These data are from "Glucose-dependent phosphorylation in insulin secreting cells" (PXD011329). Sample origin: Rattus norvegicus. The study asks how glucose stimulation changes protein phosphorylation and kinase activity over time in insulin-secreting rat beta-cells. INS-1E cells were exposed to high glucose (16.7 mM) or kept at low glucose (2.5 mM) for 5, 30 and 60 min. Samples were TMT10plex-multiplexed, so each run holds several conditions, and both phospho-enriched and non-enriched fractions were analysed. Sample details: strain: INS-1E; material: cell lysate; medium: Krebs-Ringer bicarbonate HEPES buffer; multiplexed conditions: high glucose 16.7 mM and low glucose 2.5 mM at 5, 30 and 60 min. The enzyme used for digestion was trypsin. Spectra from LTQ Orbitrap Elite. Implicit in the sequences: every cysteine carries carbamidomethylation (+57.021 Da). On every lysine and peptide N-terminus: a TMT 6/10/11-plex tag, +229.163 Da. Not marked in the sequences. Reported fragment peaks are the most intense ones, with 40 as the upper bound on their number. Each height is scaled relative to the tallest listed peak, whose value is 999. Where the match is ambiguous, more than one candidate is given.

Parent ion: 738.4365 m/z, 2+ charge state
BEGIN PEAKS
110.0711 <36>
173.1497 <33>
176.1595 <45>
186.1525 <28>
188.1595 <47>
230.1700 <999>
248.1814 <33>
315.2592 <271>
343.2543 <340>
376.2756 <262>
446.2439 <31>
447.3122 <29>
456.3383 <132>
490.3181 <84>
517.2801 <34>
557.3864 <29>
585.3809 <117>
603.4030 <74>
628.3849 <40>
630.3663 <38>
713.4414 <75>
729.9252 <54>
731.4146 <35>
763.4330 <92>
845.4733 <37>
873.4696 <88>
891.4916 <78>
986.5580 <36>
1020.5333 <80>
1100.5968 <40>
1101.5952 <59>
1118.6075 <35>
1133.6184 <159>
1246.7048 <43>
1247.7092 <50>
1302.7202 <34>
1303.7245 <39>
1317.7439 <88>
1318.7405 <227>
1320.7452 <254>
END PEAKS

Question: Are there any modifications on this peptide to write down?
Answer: No reportable modification.

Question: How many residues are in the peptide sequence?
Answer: Residue count: 8.

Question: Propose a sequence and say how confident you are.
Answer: IIEQCLNK [99%]

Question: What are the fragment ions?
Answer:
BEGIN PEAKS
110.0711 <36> n/a
173.1497 <33> n/a
176.1595 <45> n/a
186.1525 <28> n/a
188.1595 <47> n/a
230.1700 <999> whole tag
248.1814 <33> n/a
315.2592 <271> a1
343.2543 <340> b1
376.2756 <262> y1
446.2439 <31> n/a
447.3122 <29> n/a
456.3383 <132> b2
490.3181 <84> y2
517.2801 <34> n/a
557.3864 <29> a3
585.3809 <117> b3
603.4030 <74> y3
628.3849 <40> n/a
630.3663 <38> n/a
713.4414 <75> b4
729.9252 <54> precursor-NH3^2+
731.4146 <35> n/a
763.4330 <92> y4
845.4733 <37> a5
873.4696 <88> b5
891.4916 <78> y5
986.5580 <36> b6
1020.5333 <80> y6
1100.5968 <40> b7
1101.5952 <59> n/a
1118.6075 <35> n/a
1133.6184 <159> y7
1246.7048 <43> n/a
1247.7092 <50> n/a
1302.7202 <34> n/a
1303.7245 <39> n/a
1317.7439 <88> n/a
1318.7405 <227> n/a
1320.7452 <254> n/a
END PEAKS